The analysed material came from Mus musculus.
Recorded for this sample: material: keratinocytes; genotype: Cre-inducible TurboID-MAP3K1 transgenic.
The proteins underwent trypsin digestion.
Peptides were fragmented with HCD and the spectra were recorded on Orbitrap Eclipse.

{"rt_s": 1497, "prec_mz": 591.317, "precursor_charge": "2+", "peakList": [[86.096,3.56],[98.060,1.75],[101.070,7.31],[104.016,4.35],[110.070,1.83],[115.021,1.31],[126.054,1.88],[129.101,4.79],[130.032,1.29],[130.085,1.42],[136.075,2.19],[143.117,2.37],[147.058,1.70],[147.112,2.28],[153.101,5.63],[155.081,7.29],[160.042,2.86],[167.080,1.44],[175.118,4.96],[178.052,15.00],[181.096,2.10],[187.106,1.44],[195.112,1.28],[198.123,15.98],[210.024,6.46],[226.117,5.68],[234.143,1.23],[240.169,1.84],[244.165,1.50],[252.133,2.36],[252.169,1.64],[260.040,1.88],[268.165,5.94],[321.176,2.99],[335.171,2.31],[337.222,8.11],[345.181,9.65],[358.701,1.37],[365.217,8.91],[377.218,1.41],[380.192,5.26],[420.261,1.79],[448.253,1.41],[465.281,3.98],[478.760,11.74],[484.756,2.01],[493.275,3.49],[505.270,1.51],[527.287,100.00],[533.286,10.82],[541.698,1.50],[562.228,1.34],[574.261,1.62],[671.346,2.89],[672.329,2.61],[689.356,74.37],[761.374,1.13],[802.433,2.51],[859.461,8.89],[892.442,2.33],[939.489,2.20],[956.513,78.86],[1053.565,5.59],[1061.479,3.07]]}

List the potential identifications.
[Carbamidomethyl]-APPGILSDAQR (85%); another sequence or form (15%)

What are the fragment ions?
175.118 = y1, 689.356 = y6, 345.181 = y6^2, 802.433 = y7, 859.461 = y8, 956.513 = y9, 478.760 = y9^2, 1053.565 = y10, 527.287 = y10^2, 226.117 = b2, 380.192 = b4, 493.275 = b5, 671.346 = y6-H2O, 672.329 = y6-NH3, 939.489 = y9-NH3, 101.070 = a1, 198.123 = a2, 465.281 = a5, 155.081 = int PG, 195.112 = int PP, 252.133 = int PPG, 268.165 = int PGI, 365.217 = int PPGI, 86.096 = Imm-L/I

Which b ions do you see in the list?
b2, b4 and b5.